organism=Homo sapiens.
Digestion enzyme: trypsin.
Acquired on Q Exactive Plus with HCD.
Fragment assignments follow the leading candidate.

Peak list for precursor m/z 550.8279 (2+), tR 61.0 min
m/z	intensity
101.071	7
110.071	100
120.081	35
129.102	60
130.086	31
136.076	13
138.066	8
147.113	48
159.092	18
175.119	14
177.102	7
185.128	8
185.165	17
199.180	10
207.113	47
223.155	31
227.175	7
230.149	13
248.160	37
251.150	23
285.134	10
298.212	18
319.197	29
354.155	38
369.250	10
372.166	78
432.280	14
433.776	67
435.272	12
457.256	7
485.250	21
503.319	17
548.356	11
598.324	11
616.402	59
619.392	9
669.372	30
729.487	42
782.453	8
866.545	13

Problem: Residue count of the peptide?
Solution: Number of residues: 10.

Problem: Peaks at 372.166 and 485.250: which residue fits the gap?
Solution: They sit 113.084 apart, and that matches leucine or isoleucine (L/I) (residue mass 113.084).

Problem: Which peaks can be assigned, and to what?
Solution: 147.113: y1 +K, 248.160: y2 +T, 319.197: y3 +A, 432.280: y4 +I, 503.319: y5 +A, 616.402: y6 +L, 729.487: y7 +I, 866.545: y8 +H, 433.776: y8 2+, 372.166: b3 +SFH, 485.250: b4 +I, 669.372: b6 +LA, 782.453: b7 +I, 129.102: y1-H2O, 130.086: y1-NH3, 230.149: y2-H2O, 354.155: b3-H2O, 207.113: a2, 457.256: a4, 185.128: LA internal, 199.180: IL-CO internal, 223.155: HI-CO internal, 227.175: IL internal, 251.150: HI internal, 285.134: FH internal, 298.212: ILA internal, 369.250: LAIA internal, 435.272: HILA internal, 110.071: immonium H, 120.081: immonium F

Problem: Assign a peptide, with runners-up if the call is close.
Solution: SFHILAIATK
ID confidence: near certain

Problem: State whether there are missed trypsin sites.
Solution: Zero.